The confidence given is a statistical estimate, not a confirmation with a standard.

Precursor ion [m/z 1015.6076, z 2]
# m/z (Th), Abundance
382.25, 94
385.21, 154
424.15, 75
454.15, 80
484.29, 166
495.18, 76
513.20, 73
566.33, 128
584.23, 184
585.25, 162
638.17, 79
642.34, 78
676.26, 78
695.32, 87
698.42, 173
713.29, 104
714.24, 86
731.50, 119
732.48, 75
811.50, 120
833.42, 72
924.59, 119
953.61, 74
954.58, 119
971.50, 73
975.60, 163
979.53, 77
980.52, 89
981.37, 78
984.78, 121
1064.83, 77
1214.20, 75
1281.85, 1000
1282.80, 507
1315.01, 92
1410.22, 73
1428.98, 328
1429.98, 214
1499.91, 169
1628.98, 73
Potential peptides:
- STAASLAFPFLLLLTVPLR (prob. 98%)
Mods: none | Molecular formula: C98H160N22O24 | Calculated mass: 2029.1976 Da | Cleavages seen: 8 of 18 | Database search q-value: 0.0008 | Measured neutral mass: 2029.201 Da | Residues whose order the peaks leave open: S1-L6, P9-L11, L14-T15, P17-R19
Fragment ions:
y3 385.21
y4 484.29
y6 698.42
y7 811.50
y8 924.59
y11 1281.85
y12 1428.98
y13 1499.91
b6-18 513.20
b7-18 584.23
b10-18 975.60
b16-17 1628.98
y11 M+1 1282.80
y12 M+1 1429.98

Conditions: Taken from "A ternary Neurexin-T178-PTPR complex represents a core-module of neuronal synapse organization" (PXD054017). Organisms in this study: Mus musculus and Rattus norvegicus. Conditions of this sample: material: brain membrane fraction; treatment: affinity purification with anti-NRX1A; method: Orbitrap Elite, CID top10. Enzyme used for proteolysis: trypsin. MS2 resolution: low (0.5 m/z tolerance).